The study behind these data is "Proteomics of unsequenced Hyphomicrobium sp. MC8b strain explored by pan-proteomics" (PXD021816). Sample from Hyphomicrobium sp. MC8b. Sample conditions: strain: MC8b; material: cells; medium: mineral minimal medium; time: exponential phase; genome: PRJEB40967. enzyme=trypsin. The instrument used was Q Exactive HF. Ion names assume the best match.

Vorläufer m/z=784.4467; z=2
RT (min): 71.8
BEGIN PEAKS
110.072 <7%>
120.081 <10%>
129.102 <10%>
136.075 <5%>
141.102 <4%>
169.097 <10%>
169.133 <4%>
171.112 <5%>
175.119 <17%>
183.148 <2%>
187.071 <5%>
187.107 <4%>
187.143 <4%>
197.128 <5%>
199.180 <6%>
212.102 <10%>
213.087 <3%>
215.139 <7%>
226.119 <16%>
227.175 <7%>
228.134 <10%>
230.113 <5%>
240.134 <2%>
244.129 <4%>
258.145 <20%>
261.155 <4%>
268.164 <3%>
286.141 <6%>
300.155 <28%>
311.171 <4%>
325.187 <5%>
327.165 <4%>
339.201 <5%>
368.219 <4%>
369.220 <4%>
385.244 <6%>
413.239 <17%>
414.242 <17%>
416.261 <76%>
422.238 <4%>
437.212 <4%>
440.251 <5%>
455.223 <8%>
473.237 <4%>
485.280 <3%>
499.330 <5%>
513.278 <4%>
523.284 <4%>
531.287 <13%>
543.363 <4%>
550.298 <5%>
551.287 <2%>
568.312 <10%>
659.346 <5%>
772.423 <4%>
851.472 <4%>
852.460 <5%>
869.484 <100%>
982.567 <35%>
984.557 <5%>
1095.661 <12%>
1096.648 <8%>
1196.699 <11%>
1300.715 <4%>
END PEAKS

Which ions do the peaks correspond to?
mz,ion
869.484,y9
416.261,y4
982.567,y10
175.119,y1
226.119,b3-H2O
531.287,y5
1196.699,y12
212.102,internal QT-H2O
169.097,internal SV-H2O
228.134,internal VQ
568.312,b6-H2O
455.223,b5-H2O
227.175,internal II
215.139,internal TI
199.180,internal II-CO
659.346,y7
230.113,internal QT
852.460,y9-NH3
197.128,internal TI-H2O
187.071,internal AN[Deamidated]
339.201,internal PLGA
171.112,internal LG
187.143,internal TI-CO
244.129,b3
772.423,y8
473.237,b5
187.107,internal SV
268.164,internal PLG

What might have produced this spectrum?
  GSVQTIIPLGAN[Deamidated]GAIR: 99%

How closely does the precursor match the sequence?
The m/z calculates to 784.4438, so the error is +3.8 ppm.

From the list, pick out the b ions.
b3 and b5.